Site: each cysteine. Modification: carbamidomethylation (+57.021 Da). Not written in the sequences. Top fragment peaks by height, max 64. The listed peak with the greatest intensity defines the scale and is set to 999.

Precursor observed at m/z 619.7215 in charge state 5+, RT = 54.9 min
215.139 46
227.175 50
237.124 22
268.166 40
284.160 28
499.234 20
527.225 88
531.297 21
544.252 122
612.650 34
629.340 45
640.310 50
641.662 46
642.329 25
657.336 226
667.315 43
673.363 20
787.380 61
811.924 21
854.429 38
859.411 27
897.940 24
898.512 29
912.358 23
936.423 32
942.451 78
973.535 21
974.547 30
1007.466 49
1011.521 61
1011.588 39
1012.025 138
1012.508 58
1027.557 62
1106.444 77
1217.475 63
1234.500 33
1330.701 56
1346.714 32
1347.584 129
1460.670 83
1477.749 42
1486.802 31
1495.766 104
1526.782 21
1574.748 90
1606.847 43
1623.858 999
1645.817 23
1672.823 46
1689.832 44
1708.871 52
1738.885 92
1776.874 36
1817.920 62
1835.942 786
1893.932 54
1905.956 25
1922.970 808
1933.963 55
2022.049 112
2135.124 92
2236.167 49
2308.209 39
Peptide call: PAFGGNLMATIVSPDHRPQMSTVRPGVMK - strong
PTMs: none
Elemental formula: C134H220N40O38S3
Calculated monoisotopic mass: 3093.5674 Da
Precursor error: +1.2 ppm
Intensity explained: 70%
Bond coverage: 13 of 28
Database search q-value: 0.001
Protein: Electron transfer flavoprotein subunit alpha (etfA, A0A0B7GWC8)
Residues: 141-169
Interpreted peaks: y5 531.297, y9 974.547, y12 1330.701, y13 1486.802, y14 1623.858, y15 1738.885, y16 1835.942, y16³⁺ 612.650, y17 1922.970, y17³⁺ 641.662, y18 2022.049, y18²⁺ 1011.521, y19 2135.124, y20 2236.167, b6 544.252, b7 657.336, b9 859.411, y16-H2O 1817.920, y17-NH3 1905.956, b6-NH3 527.225, b7-NH3 640.310, b10-H2O 942.451, a7 629.340, int TI 215.139, int VSP 284.160, y18²⁺ 13C 1012.025

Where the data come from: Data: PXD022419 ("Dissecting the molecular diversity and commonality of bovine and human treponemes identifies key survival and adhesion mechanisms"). The sample: organism: Treponema phagedenis; material: cell pellet. Protease used: trypsin. Acquisition was done on Q Exactive.